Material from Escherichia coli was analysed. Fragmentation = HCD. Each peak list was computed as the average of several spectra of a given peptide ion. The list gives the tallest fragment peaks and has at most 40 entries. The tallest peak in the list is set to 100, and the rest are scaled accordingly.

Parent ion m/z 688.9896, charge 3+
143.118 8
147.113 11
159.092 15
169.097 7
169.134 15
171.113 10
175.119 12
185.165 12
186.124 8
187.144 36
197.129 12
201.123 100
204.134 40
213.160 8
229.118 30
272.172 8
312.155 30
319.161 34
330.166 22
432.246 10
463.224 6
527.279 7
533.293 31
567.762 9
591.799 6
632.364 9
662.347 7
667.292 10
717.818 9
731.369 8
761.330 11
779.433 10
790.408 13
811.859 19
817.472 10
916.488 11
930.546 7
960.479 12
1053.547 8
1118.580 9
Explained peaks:
ion	m/z
y1	147.11
y2	204.13
y3	319.16
y4	432.25
y5	533.29
y6	632.36
y7	779.43
y8	916.49
y9	1053.55
y9++	527.28
y10++	591.80
y11++	667.29
y12++	717.82
y13++	761.33
y14++	811.86
b2	229.12
b3	330.17
y2-H2O	186.12
b3-H2O	312.16
a2	201.12
Peptide candidates: {"DITLTSTC[Trioxidation]EHHFVTIDGK": "very high"}
Mods: trioxidation on C8 | Formula: C87H137N23O33S | Share of listed intensity explained: 65% | Cleavages seen: 16 of 17 | Protein's organism: Escherichia coli